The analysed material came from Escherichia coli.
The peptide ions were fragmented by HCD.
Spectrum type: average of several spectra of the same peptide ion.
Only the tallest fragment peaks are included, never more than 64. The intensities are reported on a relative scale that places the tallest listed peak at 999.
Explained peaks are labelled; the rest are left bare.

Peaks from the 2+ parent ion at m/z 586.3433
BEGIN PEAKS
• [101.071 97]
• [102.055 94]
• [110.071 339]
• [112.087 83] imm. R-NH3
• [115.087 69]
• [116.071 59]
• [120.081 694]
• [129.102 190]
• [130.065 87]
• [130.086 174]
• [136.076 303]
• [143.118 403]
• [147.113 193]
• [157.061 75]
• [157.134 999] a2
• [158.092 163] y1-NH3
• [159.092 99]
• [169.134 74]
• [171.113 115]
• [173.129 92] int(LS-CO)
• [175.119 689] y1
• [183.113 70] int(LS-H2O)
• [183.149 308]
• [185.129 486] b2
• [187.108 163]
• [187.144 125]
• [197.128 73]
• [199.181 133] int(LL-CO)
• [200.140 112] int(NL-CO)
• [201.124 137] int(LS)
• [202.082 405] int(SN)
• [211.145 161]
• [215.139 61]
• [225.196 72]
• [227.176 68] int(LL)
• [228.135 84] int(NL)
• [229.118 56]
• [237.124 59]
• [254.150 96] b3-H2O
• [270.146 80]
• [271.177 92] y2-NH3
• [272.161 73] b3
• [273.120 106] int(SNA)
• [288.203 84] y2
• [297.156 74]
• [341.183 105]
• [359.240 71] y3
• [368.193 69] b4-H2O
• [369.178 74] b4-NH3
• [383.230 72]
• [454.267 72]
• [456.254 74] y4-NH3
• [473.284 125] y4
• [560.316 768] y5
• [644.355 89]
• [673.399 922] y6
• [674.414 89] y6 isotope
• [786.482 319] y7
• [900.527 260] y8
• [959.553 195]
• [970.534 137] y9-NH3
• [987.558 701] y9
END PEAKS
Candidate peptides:
1. ALSNLLSNALR (almost certain, 99%)
Elemental formula: C50H90N16O16
Calculated mass: 1170.6721 Da
Intensity explained: 61%
Backbone bonds with an ion: 9 of 10
Source protein: Sensor histidine kinase CusS (cusS, P77485)
Residues: 379-389
Protein's organism: Escherichia coli
Stretches of unproven order: A1-L2